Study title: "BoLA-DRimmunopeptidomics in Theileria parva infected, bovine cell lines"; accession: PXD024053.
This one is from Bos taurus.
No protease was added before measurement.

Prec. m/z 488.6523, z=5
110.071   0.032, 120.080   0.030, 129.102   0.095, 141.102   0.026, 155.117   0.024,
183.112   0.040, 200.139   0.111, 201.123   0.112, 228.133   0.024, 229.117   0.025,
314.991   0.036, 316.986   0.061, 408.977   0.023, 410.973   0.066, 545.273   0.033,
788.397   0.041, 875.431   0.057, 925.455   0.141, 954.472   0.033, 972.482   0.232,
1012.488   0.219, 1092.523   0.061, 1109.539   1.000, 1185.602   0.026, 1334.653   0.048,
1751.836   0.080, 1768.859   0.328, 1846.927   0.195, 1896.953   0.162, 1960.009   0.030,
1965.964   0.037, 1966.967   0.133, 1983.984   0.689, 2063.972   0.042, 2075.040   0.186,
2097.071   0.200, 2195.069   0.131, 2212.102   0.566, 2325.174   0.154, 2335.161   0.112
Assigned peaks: 925.455: y8, 1012.488: y9, 1109.539: y10, 1334.653: y12, 1768.859: y15, 1896.953: y16, 1983.984: y17, 2097.071: y18, 2212.102: y19, 2325.174: y20, 228.133: b2, 972.482: b17^2, 1092.523: y10-NH3, 1751.836: y15-NH3, 1965.964: y17-H2O, 1966.967: y17-NH3, 2195.069: y19-NH3, 1185.602: b10-NH3, 200.139: a2, 183.112: int LS-H2O, 201.123: int LS, 229.117: int LD, 110.071: H immonium, 120.080: F immonium
Best candidate: NLDLSKFRMPQPSSGRESPRH
Estimated probability: 99%
PTMs: none
Share of listed intensity explained: 81%
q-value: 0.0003
Protein match: NADH dehydrogenase [ubiquinone] flavoprotein 3, mitochondrial (NDUFV3, P25712)
Position in protein: 89-109
Taxon: Bos taurus
Neutral mass: 2438.225 Da